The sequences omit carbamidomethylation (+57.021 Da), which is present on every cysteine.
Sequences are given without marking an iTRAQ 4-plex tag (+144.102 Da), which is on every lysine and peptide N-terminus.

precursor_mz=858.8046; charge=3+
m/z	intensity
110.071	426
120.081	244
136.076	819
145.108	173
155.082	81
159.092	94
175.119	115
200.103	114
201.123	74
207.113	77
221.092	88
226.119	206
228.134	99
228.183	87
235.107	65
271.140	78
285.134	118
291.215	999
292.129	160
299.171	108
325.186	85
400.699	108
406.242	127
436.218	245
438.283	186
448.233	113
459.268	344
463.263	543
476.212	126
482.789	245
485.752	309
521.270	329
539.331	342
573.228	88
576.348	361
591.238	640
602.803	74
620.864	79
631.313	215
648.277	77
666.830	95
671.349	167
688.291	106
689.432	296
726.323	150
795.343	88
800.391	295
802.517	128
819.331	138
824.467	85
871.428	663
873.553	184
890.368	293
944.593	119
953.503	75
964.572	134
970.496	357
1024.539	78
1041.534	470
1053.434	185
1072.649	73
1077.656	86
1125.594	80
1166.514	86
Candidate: SINPDEAVAYGAAVQAAILIGDK - 0.99
PTMs: only the fixed ones
Elemental formula: C109[13C]6H188N28[15N]2O36
Theoretical neutral mass: 2573.3945 Da
Precursor mass error: -1.0 ppm
Precursor neutral mass: 2573.392 Da
Stretches of unproven order: S1-N3, P4-D5, Y10-V14
Labelled peaks:
y1: 291.22
y2: 406.24
y3: 463.26
y4: 576.35
y5: 689.43
y6: 802.52
y7: 873.55
y8: 944.59
y9: 1072.65
b3: 459.27
b5: 671.35
b6: 800.39
b7: 871.43
b8: 970.50
b9: 1041.53
int QA: 200.10
int AY-CO: 207.11
int YG: 221.09
int IN: 228.13
int AY: 235.11
int QAA: 271.14
int AYG: 292.13
int AVQ: 299.17
int INP: 325.19
imm. Y: 136.08
whole tag: 145.11

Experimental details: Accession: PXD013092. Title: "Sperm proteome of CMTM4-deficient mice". The biological material was derived from Mus musculus. The sample: material: sperm; itraq mix: Cmtm4 knockout and wild type. Protease: trypsin. The mass spectrometer was Q Exactive.